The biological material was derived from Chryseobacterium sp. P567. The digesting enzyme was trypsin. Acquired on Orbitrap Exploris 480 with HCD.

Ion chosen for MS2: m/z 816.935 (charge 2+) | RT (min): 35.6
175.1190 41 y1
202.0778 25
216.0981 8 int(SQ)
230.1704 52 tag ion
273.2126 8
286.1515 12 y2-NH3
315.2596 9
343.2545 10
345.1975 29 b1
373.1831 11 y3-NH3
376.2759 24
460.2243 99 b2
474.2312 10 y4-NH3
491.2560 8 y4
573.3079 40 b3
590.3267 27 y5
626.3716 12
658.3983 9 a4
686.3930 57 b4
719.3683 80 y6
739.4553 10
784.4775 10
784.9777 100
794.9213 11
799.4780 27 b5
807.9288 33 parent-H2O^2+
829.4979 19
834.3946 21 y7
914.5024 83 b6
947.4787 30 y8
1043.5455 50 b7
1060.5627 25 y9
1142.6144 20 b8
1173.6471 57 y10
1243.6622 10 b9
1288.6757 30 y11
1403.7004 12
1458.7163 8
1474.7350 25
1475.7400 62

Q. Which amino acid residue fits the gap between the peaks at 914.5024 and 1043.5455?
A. They sit 129.0431 apart, and that matches glutamate (E) (residue mass 129.0426).

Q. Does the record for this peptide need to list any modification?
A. Yes; a TMT 6/10/11-plex tag on the N-terminus.

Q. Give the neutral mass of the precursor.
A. That works out to 1631.855 Da: (m/z − 1.00728) × 2.

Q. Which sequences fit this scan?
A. [TMT6plex]-DDLLLDEVTSQR (firm)

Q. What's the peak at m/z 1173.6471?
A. The signal at m/z 1173.6471 is annotated y10: the last 10 residues (LLLDEVTSQR), charge 1+.

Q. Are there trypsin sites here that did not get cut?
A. The peptide contains none.

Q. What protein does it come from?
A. Transcription termination factor Rho (rho, A0AAD0YY88, Chryseobacterium indologenes), residues 556 to 567; number of other genes with the same peptide: 1.